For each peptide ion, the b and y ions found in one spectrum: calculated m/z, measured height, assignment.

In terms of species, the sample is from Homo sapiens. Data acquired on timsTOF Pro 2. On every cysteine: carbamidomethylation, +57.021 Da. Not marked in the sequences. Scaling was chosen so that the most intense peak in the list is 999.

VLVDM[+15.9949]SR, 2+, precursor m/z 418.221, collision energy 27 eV
213.160:478 <b2>
262.151:753 <y2>
409.186:155 <y3>
524.213:331 <y4>
623.282:999 <y5>
736.366:274 <y6>

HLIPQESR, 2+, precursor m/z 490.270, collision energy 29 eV
251.150:317 <b2>
262.151:514 <y2>
364.234:425 <b3>
519.252:99 <y4>
616.305:999 <y5>
729.389:218 <y6>
842.473:425 <y7>

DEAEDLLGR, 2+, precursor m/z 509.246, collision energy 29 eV
232.140:190 <y2>
245.077:527 <b2>
316.114:389 <b3>
345.224:370 <y3>
445.157:130 <b4>
458.309:476 <y4>
560.183:231 <b5>
573.336:980 <y5>
673.268:231 <b6>
702.378:375 <y6>
773.415:999 <y7>

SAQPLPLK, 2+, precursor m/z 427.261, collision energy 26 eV
260.197:375 <y2>
287.135:298 <b3>
357.250:978 <y3>
470.334:472 <y4>
567.386:999 <y5>
594.325:166 <b6>
695.445:340 <y6>
766.482:90 <y7>

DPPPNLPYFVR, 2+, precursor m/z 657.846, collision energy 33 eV
213.087:718 <b2>
274.187:375 <y2>
310.140:687 <b3>
407.193:780 <b4>
421.256:624 <y3>
634.320:390 <b6>
681.372:999 <y5>
731.372:624 <b7>
794.456:671 <y6>
908.499:312 <y7>
1005.552:343 <y8>
1102.604:671 <y9>

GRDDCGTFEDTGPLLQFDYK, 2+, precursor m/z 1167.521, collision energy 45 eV
310.176:586 <y2>
329.157:739 <b3>
444.184:999 <b4>
572.271:934 <y4>
661.236:217 <b6>
700.330:890 <y5>

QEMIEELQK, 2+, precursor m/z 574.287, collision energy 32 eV
258.108:346 <b2>
275.171:211 <y2>
388.255:171 <y3>
389.149:261 <b3>
517.298:381 <y4>
631.276:105 <b5>
646.341:999 <y5>
759.425:171 <y6>
890.465:246 <y7>
1019.508:60 <y8>

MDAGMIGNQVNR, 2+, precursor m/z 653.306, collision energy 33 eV
247.075:188 <b2>
289.162:364 <y2>
318.112:335 <b3>
375.133:588 <b4>
388.230:723 <y3>
506.174:576 <b5>
516.289:118 <y4>
619.258:323 <b6>
630.332:165 <y5>
676.279:129 <b7>
687.353:999 <y6>
800.437:294 <y7>
918.381:59 <b9>
931.478:353 <y8>
988.499:359 <y9>
1059.536:129 <y10>
1174.563:65 <y11>

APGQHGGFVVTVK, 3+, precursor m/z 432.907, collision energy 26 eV
246.181:370 <y2>
273.186:362 <y5^2>
347.229:185 <y3>
426.212:370 <b9^2>
446.297:459 <y4>
472.272:999 <y9^2>
545.366:362 <y5>
564.812:588 <y11^2>
605.279:290 <b7>
613.338:677 <y12^2>
692.434:169 <y6>
749.456:314 <y7>
752.347:298 <b8>
806.477:169 <y8>
851.416:97 <b9>
943.536:185 <y9>

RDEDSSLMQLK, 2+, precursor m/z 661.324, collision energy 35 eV
260.197:324 <y2>
272.135:999 <b2>
388.255:783 <y3>
401.178:338 <b3>
516.205:419 <b4>
519.296:135 <y4>
603.237:135 <b5>
690.269:351 <b6>
803.353:135 <b7>
806.444:149 <y7>
921.471:419 <y8>
934.393:297 <b8>
1062.452:297 <b9>
1175.536:500 <b10>

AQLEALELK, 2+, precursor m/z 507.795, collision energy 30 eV
260.197:990 <y2>
313.187:486 <b3>
389.239:707 <y3>
502.324:265 <y4>
573.361:866 <y5>
626.351:530 <b6>
702.403:999 <y6>
815.487:893 <y7>
943.546:362 <y8>

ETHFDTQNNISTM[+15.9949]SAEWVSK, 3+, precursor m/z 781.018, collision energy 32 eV
487.204:812 <b8^2>
519.293:999 <y4>
527.747:983 <y9^2>
544.226:687 <b9^2>
600.768:734 <b10^2>
630.252:640 <b5>
648.335:359 <y5>
719.372:796 <y6>
805.878:671 <y14^2>
806.404:609 <y7>
911.881:406 <b16^2>
953.440:500 <y8>
1004.921:593 <b17^2>
1054.487:421 <y9>
1087.444:640 <b9>
1106.502:359 <y19^2>
1141.519:156 <y10>

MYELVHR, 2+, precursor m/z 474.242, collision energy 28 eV
295.111:589 <b2>
312.178:344 <y2>
411.246:410 <y3>
424.154:423 <b3>
524.330:847 <y4>
537.238:165 <b4>
653.373:999 <y5>
816.436:463 <y6>

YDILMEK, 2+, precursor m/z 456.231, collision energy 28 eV
276.155:414 <y2>
279.098:471 <b2>
392.182:219 <b3>
407.196:885 <y3>
505.266:195 <b4>
520.280:398 <y4>
633.364:325 <y5>
748.391:999 <y6>